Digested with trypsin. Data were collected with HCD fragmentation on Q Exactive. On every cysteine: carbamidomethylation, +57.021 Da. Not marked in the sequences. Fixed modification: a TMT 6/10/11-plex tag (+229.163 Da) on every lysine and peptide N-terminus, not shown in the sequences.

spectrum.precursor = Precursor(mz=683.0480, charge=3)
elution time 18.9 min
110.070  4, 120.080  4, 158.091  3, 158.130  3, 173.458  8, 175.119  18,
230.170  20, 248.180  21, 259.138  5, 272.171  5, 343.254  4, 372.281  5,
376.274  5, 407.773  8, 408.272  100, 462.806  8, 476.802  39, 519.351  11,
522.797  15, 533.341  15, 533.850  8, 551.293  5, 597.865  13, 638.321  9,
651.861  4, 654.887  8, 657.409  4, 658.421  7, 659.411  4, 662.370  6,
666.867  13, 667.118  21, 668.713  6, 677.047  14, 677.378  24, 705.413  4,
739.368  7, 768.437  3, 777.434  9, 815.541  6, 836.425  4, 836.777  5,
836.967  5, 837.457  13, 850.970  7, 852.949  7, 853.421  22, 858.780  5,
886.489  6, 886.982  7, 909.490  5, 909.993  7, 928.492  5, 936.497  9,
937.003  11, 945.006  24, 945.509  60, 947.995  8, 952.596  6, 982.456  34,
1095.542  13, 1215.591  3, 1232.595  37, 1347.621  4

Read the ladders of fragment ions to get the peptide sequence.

The precursor ion at m/z 683.0480 carries charge 3+, so its neutral mass is 2046.122 Da.

y ions read from the C-terminal end; the starting point is water plus a proton (19.018):
y1 175.119: +156.101 = R
y 551.293: +376.174 = an open gap
y 638.321: +87.028 = S
y 739.368: +101.047 = T
y 853.421: +114.053 = N
y 982.456: +129.035 = E
y 1095.542: +113.086 = L/I
y 1232.595: +137.053 = H
y 1347.621: +115.026 = D
Step from the last y ion to MH+: 699.51 = maybe K(+229.16) + L/I, after taking off the terminal +229.16; order not shown

Series: b; read from: N-terminus; start: a proton (1.007):
b1 343.254: +342.247 = L/I with the terminal +229.16
b3 815.541: +472.287 = maybe D + K(+229.16); order not shown
b4 952.596: +137.055 = H

b 343.254 plus y 1347.621 differs from the neutral mass plus two protons by 357.26 = K(+229.16)

Together the steps give LKDHLENTS{376.174}R, with each open stretch written as its mass. Mass does not tell L from I, so L stands for either.

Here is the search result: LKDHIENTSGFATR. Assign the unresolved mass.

376.174: GFAT, 376.175 by calculation
The peptide's calculated mass is 2046.126 Da.

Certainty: secure
Peaks accounted for: [(408.272, "b3(2+)"), (476.802, "b4(2+)"), (1232.595, "y11"), (982.456, "y9"), (677.378, "precursor-NH3(3+)"), (853.421, "y8"), (230.170, "tag ion"), (175.119, "y1"), (533.341, "b5(2+)"), (677.047, "precursor-H2O(3+)"), (597.865, "b6(2+)"), (1095.542, "y10"), (937.003, "b13(2+)"), (777.434, "b10(2+)"), (638.321, "y6"), (654.887, "b7(2+)"), (850.970, "b11(2+)"), (852.949, "y13(2+)"), (739.368, "y7"), (815.541, "b3"), (952.596, "b4"), (886.489, "b12(2+)"), (551.293, "y5"), (928.492, "b13-NH3(2+)"), (259.138, "y2-NH3"), (343.254, "b1"), (1347.621, "y12"), (110.070, "imm. H"), (705.413, "b8(2+)"), (120.080, "imm. F"), (768.437, "b10-H2O(2+)"), (158.091, "y1-NH3")]